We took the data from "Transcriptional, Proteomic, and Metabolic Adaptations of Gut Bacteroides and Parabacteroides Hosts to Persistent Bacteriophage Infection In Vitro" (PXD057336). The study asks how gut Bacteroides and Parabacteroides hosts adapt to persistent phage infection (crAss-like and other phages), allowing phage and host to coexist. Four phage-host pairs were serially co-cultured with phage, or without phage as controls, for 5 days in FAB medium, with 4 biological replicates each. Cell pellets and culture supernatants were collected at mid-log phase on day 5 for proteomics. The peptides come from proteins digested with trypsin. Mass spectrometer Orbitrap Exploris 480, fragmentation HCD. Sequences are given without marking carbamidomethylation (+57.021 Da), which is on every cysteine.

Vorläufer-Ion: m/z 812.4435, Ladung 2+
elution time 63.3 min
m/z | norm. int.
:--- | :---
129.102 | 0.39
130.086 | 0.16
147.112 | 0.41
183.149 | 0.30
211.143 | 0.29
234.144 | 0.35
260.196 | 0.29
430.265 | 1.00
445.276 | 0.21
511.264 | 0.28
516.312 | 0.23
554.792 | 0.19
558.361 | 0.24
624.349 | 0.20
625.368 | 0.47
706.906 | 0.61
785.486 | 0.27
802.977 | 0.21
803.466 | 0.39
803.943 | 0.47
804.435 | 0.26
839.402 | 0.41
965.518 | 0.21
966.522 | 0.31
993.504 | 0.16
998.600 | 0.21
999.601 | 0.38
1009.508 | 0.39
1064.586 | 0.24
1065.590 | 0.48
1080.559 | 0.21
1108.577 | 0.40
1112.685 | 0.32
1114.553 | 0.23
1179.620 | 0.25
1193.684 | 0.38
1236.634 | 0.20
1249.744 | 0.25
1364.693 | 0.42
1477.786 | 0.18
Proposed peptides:
  RQYIYDGLVAGQIK: confident
Precursor error: -3.4 ppm; Bond coverage: 7 of 13; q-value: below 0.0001; Observed mass: 1622.872 Da; Order not shown by the fragments: R1-D6, G7-L8
Peak annotations:
129.10,y1-H2O
130.09,y1-NH3
147.11,y1
260.20,y2
445.28,y4
516.31,y5
554.79,b9²⁺
785.49,y8
839.40,b6
1009.51,b8
1108.58,b9
1179.62,b10
1236.63,b11
1364.69,b12
1477.79,b13